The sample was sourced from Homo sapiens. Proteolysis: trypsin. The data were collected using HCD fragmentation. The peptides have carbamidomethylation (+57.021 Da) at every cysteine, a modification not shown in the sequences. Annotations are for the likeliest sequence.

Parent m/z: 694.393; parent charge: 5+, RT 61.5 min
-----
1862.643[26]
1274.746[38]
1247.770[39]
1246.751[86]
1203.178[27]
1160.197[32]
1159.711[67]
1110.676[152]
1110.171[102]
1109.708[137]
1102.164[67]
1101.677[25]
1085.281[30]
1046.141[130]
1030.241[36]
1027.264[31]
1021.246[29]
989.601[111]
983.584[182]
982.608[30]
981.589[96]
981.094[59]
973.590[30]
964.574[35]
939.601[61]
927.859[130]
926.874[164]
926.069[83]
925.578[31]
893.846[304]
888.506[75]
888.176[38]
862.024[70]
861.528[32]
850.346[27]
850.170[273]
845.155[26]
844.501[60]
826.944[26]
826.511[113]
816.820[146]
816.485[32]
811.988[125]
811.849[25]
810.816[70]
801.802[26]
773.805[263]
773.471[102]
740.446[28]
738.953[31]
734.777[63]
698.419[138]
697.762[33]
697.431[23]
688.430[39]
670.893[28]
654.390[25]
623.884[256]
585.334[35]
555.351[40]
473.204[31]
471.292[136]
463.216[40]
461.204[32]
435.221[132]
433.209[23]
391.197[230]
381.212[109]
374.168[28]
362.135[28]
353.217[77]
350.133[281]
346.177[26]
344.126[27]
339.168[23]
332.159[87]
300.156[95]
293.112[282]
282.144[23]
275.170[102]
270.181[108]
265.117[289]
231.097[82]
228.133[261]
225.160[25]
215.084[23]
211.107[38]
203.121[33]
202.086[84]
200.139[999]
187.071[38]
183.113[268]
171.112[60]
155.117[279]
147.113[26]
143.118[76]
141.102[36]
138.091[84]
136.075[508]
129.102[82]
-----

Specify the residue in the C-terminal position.
Residue: lysine (K).

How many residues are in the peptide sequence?
31 amino acid residues.

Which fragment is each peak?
{"y1 +K": 147.113, "y3 +GA": 275.170, "y3(2+)": 138.091, "y5 +PV": 471.292, "y6 +N": 585.334, "y7 +L": 698.419, "y8 +K": 826.511, "y9 +L": 939.601, "y11 +GL": 1109.708, "y11(2+)": 555.351, "y12 +H": 1246.751, "y12(2+)": 623.884, "y15(2+) +FTK": 811.988, "y16(2+) +V": 861.528, "y17(2+) +K": 925.578, "y18(2+) +Q": 989.601, "y19(2+) +I": 1046.141, "y19(3+)": 697.762, "y20(2+) +Q": 1110.171, "y20(3+)": 740.446, "y21(2+) +V": 1159.711, "y21(3+)": 773.471, "y22(3+) +E": 816.485, "y23(2+) +T": 1274.746, "y23(3+)": 850.170, "y24(3+) +M": 893.846, "y25(3+) +V": 926.874, "y26(3+) +L": 964.574, "y27(3+) +G": 983.584, "b2 +NL": 228.133, "b3 +Y": 391.197, "y1-H2O": 129.102, "y18-NH3(2+)": 981.094, "y20-NH3(2+)": 1101.677, "b2-NH3": 211.107, "b3-NH3": 374.168, "a2": 200.139, "internal GL-CO": 143.118, "internal GL": 171.112, "internal EG": 187.071, "internal TE": 231.097, "internal YE-CO": 265.117, "internal GLV": 270.181, "internal EGL-H2O": 282.144, "internal YE": 293.112, "internal EGL": 300.156, "internal MTE-H2O": 344.126, "internal YEG": 350.133, "internal MTE": 362.135, "internal VMTE": 461.204, "internal LYEG": 463.216, "Y immonium": 136.075, "y21(3+) isotope": 773.805, "y18-NH3(2+) isotope": 981.589, "y20(2+) isotope": 1110.676}

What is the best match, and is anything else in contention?
1. NLYEGLVMTEVQIQKVFTKHGLLKLNPVGAK 0.99